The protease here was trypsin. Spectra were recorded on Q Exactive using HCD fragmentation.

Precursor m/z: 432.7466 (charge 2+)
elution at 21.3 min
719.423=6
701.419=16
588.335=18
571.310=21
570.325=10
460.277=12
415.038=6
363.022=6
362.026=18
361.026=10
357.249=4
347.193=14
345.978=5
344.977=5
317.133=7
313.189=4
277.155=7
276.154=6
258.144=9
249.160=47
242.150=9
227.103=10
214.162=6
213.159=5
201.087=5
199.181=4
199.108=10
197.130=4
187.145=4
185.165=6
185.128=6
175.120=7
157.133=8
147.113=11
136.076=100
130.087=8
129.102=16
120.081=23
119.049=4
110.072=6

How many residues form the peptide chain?
The peptide has 7 residues.

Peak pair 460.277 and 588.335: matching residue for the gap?
Gap of 128.058 observed, consistent with residue mass 128.059 for glutamine (Q).

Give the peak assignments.
129.102 [y1-H2O] | 130.087 [y1-NH3] | 136.076 [imm. Y] | 147.113 [y1] | 157.133 [internal-LA-CO] | 185.128 [internal-LA] | 201.087 [internal-AE] | 242.150 [internal-LQ] | 249.160 [a2] | 258.144 [y2-H2O] | 276.154 [y2] | 277.155 [b2] | 313.189 [internal-QLA] | 347.193 [y3] | 460.277 [y4] | 570.325 [y5-H2O] | 571.310 [y5-NH3] | 588.335 [y5] | 701.419 [y6]

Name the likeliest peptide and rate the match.
YLQLAEK
Confidence in the match: confident, 99%

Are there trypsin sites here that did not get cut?
No.

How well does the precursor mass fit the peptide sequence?
Theoretical m/z = 432.7449, thus error = +3.9 ppm.